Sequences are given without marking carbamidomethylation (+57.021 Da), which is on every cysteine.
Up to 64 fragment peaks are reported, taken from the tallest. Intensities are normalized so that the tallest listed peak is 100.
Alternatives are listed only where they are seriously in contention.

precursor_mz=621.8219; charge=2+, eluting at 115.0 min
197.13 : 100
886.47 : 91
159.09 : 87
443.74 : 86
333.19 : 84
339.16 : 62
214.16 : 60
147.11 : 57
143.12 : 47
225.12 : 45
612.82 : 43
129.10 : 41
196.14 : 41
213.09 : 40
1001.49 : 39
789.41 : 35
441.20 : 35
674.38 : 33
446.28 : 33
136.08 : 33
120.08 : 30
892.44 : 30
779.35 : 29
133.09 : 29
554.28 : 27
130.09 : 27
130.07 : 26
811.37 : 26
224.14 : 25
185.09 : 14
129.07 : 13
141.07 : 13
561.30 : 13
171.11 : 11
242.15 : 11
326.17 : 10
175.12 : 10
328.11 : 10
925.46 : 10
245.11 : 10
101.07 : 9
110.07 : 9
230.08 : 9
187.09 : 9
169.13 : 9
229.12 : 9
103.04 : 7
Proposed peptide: QLDPDLDLWK (confident, 99%)
Modified residues: none; Calculated mass: 1241.6292 Da; Precursor mass error: +0.0 ppm; Observed mass: 1241.629 Da
Assigned peaks: 101.07 [a1], 129.10 [y1-H2O], 130.09 [y1-NH3], 147.11 [y1], 159.09 [imm. W], 185.09 [internal DP-CO], 213.09 [internal DP], 214.16 [a2], 224.14 [b2-H2O], 225.12 [b2-NH3], 229.12 [internal LD], 242.15 [b2], 326.17 [internal LDP], 328.11 [internal DPD], 333.19 [y2], 339.16 [b3-H2O], 441.20 [internal LDPD], 443.74 [y7^2], 446.28 [y3], 554.28 [internal PDLDL], 561.30 [y4], 612.82 [parent-H2O^2], 674.38 [y5], 779.35 [b7-H2O], 789.41 [y6], 886.47 [y7], 892.44 [b8-H2O], 1001.49 [y8]

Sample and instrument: enzyme=trypsin. How were the spectra acquired? On Q Exactive HF, using HCD.